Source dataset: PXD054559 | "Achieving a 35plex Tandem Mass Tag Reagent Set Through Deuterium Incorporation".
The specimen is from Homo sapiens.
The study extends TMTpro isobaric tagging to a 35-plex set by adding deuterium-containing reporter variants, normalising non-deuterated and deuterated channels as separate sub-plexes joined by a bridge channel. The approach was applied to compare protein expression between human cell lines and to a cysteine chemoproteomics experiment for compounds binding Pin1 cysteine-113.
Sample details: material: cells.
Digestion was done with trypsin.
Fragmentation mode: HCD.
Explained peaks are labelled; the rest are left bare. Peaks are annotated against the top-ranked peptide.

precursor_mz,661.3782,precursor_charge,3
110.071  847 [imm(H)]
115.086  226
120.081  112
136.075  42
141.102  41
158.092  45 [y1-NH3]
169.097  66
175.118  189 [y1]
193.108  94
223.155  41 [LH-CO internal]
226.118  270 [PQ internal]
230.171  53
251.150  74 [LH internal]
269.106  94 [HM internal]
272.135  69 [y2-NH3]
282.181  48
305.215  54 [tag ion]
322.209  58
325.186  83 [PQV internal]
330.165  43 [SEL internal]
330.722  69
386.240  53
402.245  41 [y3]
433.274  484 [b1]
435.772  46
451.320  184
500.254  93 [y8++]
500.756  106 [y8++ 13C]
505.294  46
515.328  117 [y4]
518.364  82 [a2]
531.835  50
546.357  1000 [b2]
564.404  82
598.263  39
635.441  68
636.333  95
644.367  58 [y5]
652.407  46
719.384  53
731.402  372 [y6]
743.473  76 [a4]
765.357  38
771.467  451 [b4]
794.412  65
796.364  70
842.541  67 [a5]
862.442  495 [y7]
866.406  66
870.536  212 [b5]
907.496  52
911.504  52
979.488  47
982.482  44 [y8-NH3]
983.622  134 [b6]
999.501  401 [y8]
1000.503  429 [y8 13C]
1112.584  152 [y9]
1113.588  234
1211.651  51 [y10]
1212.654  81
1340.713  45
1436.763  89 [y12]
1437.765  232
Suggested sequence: [TMTpro]-QLPQVLHMSELLNR
ID confidence: almost certain, 99%
Other possibilities: n/a
Modified residues: a TMTpro tag on the N-terminus | Theoretical neutral mass: 1981.1104 Da | Error: +1.2 ppm | Matched intensity: 73% | Cleavages seen: 11 of 13 | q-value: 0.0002 | Source protein: Superkiller complex protein 2 (SKIC2, Q15477) | Protein positions: 617-630 | Protein's organism: Homo sapiens | Precursor neutral mass: 1981.113 Da | Order taken from the database: P3-Q4, L12-N13
Likely interfering peptide: [TMTpro]-ETDDTLVLSFVGQTR (3+), giving b4 at 765.357, y7 at 794.412, b5 at 866.406, y8 at 907.496, b6 at 979.488